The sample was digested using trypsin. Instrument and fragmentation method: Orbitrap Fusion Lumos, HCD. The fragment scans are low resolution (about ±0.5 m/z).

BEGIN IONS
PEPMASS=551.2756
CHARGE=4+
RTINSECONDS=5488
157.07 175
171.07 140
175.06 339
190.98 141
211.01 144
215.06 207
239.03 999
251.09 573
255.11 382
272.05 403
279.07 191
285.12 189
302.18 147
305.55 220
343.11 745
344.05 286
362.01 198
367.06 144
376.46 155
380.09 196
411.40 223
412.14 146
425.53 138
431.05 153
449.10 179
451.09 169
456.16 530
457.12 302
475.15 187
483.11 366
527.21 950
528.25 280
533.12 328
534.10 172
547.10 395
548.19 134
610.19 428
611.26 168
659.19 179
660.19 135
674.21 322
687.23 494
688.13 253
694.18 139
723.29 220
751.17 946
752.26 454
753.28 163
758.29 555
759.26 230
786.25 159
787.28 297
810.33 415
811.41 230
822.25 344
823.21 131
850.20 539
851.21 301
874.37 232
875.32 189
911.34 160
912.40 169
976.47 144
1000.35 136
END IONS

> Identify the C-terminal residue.
Arginine (R).

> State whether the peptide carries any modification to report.
Yes, it bears oxidation on M3 and oxidation on M15.

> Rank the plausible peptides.
ARM(ox)GDFGVVDYTSLM(ox)ALAPR
Confidence in the match: 0.99

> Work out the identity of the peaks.
175.06 y1, 211.01 b2-NH3, 272.05 y2, 343.11 y3, 425.53 b8 2+, 456.16 y4, 475.15 b9 2+, 527.21 y5, 528.25 y5 isotope, 533.12 b10 2+, 547.10 b5, 548.19 b5 isotope, 674.21 y6, 694.18 b6, 751.17 b7, 752.26 b7 isotope, 787.28 y7, 850.20 b8, 851.21 b8 isotope, 874.37 y8